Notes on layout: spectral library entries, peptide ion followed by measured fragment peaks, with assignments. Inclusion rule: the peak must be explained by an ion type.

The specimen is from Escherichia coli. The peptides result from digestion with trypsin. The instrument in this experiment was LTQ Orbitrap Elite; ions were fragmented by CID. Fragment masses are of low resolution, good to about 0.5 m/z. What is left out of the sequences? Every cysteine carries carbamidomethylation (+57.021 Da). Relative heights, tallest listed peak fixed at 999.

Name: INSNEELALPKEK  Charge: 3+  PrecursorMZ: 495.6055
> 227.9:155 "b2"
> 276.0:21 "y2"
> 489.8:241 "precursor-18^3"
> 501.2:140 "y4"
> 502.1:54 "y4 isotope"
> 614.3:46 "y5"
> 629.4:999 "y11^2"
> 677.3:90 "y12-18^2"
> 685.2:39 "y6"
> 686.5:784 "y12^2"
How sure: 99%

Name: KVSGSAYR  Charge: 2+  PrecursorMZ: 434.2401
> 175.0:702 "y1"
> 210.0:70 "b2-18"
> 228.0:88 "b2"
> 372.3:185 "b4"
> 392.1:196 "y3-17"
> 409.1:44 "y3"
> 425.0:488 "precursor-18^2"
> 553.2:66 "y5"
> 622.2:38 "y6-18"
> 640.2:999 "y6"
> 641.2:242 "y6 isotope"
> 739.2:460 "y7"
> 740.2:101 "y7 isotope"
How sure: 90%

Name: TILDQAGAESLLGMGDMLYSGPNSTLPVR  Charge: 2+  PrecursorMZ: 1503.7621
> 642.5:45 "b6"
> 672.5:138 "y6"
> 881.5:117 "b9-18"
> 940.6:232 "y9"
> 941.6:125 "y9 isotope"
> 1027.5:506 "y10"
> 1028.6:120 "y10 isotope"
> 1054.6:90 "y20^2"
> 1099.6:85 "b11"
> 1190.5:569 "y11"
> 1191.6:134 "y11 isotope"
> 1212.7:195 "b12"
> 1282.9:89 "y25^2"
> 1303.6:263 "y12"
> 1382.7:167 "b14-18"
> 1383.8:47 "b14-18 isotope"
> 1549.6:54 "y14"
> 1555.8:46 "b16-17"
> 1606.7:564 "y15"
> 1607.9:163 "y15 isotope"
> 1737.8:84 "y16"
> 1794.8:999 "y17"
> 1795.8:351 "y17 isotope"
> 1798.8:83 "b18-18"
> 1907.7:196 "y18"
> 1980.1:94 "b19"
How sure: 99%

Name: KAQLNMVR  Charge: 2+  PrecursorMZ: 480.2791
> 174.9:315 "y1"
> 183.1:117 "b2-17"
> 199.9:170 "b2"
> 274.1:77 "y2"
> 311.0:165 "b3-17"
> 405.0:214 "y3"
> 405.9:54 "y3 isotope"
> 413.1:81 "a4"
> 416.1:468 "y7^2"
> 441.1:105 "b4"
> 519.1:493 "y4"
> 520.2:93 "y4 isotope"
> 632.2:637 "y5"
> 743.2:84 "y6-17"
> 760.2:730 "y6"
> 761.2:303 "y6 isotope"
> 785.3:121 "b7"
> 786.4:50 "b7 isotope"
> 831.2:999 "y7"
> 832.2:428 "y7 isotope"
How sure: 99%

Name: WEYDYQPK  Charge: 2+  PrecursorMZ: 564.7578
> 244.0:204 "y2"
> 315.9:415 "b2"
> 372.1:92 "y3"
> 535.1:170 "y4"
> 650.2:159 "y5"
> 813.2:999 "y6"
> 814.2:149 "y6 isotope"
How sure: 99%

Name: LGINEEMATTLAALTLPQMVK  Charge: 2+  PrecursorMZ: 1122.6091
> 602.3:999 "y5"
> 603.2:258 "y5 isotope"
> 715.5:324 "y6"
> 716.5:122 "y6 isotope"
> 759.4:62 "a7"
> 787.2:93 "b7"
> 816.5:530 "y7"
> 817.7:235 "y7 isotope"
> 841.5:72 "b8-17"
> 929.8:291 "y8"
> 1000.5:605 "y9"
> 1001.6:423 "y9 isotope"
> 1042.6:157 "b10-18"
> 1060.6:75 "b10"
> 1071.6:962 "y10"
> 1072.8:295 "y10 isotope"
> 1173.7:157 "b11"
> 1184.5:331 "y11"
> 1185.7:287 "y11 isotope"
> 1227.7:209 "b12-17"
> 1285.9:240 "y12"
> 1287.1:206 "y12 isotope"
> 1297.7:118 "b13-18"
> 1315.7:97 "b13"
> 1386.8:257 "y13"
> 1387.7:181 "y13 isotope"
> 1428.6:138 "b14"
> 1457.9:74 "y14"
> 1511.8:150 "b15-18"
> 1625.9:94 "b16-17"
> 1642.9:124 "b16"
> 1644.0:101 "b16 isotope"
How sure: 99%